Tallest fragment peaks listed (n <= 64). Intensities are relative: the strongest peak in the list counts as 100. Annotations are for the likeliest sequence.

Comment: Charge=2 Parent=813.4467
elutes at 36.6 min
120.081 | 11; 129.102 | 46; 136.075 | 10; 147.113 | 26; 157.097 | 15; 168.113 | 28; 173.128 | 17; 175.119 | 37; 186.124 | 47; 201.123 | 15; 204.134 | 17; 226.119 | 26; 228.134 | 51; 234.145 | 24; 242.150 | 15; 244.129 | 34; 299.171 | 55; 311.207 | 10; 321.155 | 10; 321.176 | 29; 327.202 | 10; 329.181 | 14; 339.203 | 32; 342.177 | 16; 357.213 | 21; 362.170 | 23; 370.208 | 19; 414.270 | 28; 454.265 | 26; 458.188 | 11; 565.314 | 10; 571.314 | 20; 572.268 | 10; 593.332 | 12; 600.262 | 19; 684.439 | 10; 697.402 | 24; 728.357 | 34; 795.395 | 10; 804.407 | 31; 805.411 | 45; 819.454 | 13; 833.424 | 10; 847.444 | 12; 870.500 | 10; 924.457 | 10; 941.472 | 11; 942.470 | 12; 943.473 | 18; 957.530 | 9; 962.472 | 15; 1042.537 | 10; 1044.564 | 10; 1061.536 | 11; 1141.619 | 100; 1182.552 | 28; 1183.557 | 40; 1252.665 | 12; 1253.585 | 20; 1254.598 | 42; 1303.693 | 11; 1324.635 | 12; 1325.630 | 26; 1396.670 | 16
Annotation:
147.113: y1+ +K
204.134: y2+ +G
414.270: y4+ +PL
684.439: y7+ +AAK
870.500: y9+ +GE
957.530: y10+ +S
1044.564: y11+ +S
1141.619: y12+ +P
571.314: y12++
157.097: b1+ +[Carbamyl]-L
244.129: b2+ +S
357.213: b3+ +L
186.124: y2-H2O+
226.119: b2-H2O+
339.203: b3-H2O+
795.395: b8-H2O+
129.102: a1+
329.181: internal-SLQ
458.188: internal-PSSGE
Putative IDs:
* [Carbamyl]-LSLQPSSGEAAKPLGK (confidence 99%)
Modifications: carbamylation on the N-terminus
Precursor mass error: +0.3 ppm
Explained intensity: 35%
Taxon: Homo sapiens
Observed mass: 1624.879 Da
Residues whose order the peaks leave open: G8-E9, A10-K12, P13-L14

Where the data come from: Organism of origin: Homo sapiens. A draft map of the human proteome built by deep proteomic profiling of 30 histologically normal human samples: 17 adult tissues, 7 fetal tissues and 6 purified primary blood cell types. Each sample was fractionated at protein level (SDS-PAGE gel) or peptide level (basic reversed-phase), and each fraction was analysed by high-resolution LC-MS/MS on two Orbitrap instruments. Recorded for this sample: clinical group: histologically normal; time: adult; material: natural killer cells; extract: basic reversed-phase peptide fractionation; method: basic reversed-phase fractionation, LTQ Orbitrap Elite; fraction: 12. Protein cleavage by trypsin. Spectra were acquired by HCD fragmentation.